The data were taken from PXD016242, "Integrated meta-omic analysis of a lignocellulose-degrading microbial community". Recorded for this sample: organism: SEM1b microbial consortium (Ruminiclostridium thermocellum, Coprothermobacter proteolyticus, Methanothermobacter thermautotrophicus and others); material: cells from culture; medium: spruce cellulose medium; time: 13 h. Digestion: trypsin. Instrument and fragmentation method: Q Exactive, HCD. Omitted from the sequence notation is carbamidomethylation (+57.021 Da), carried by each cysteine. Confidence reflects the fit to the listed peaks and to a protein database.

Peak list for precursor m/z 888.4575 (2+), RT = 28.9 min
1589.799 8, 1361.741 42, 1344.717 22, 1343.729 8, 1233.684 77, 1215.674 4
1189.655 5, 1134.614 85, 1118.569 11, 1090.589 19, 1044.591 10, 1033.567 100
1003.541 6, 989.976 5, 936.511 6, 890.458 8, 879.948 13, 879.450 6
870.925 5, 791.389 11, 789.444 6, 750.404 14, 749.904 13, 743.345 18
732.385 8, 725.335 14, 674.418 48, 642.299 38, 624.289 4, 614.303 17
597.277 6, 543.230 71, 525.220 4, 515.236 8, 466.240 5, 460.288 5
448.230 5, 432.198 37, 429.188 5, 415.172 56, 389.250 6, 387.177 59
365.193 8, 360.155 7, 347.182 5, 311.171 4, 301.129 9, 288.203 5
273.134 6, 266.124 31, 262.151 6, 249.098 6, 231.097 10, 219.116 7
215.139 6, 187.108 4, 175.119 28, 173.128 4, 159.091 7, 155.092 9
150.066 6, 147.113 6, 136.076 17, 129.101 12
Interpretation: GGYHQVTPFDTLATLR
Reliability: confident, 99%
Modified residues: none
Molecular formula: C80H122N22O24
Intensity explained: 79%
Protein: Glutamine synthetase, glutamate--ammonia ligase (glnA, B5Y9Y6)
Residues: 170-185
Organism: Coprothermobacter proteolyticus
Measured neutral mass: 1774.900 Da
Residues whose order the peaks leave open: G1-Y3, T11-L12
Fragment assignments:
* 136.076 = imm Y
* 175.119 = y1
* 215.139 = int TL
* 266.124 = int HQ
* 273.134 = int YH-CO
* 288.203 = y2
* 301.129 = int YH
* 360.155 = int PFD
* 365.193 = int HQV
* 387.177 = a4
* 389.250 = y3
* 415.172 = b4
* 429.188 = int YHQ
* 460.288 = y4
* 466.240 = int HQVT
* 515.236 = a5
* 525.220 = b5-H2O
* 543.230 = b5
* 614.303 = a6
* 624.289 = b6-H2O
* 642.299 = b6
* 674.418 = y6
* 725.335 = b7-H2O
* 743.345 = b7
* 749.904 = y13 2+
* 750.404 = y13 2+ M+1
* 789.444 = y7
* 879.450 = precursor-H2O 2+
* 879.948 = precursor-NH3 2+
* 936.511 = y8
* 1033.567 = y9
* 1134.614 = y10
* 1215.674 = y11-H2O
* 1233.684 = y11
* 1343.729 = y12-H2O
* 1344.717 = y12-NH3
* 1361.741 = y12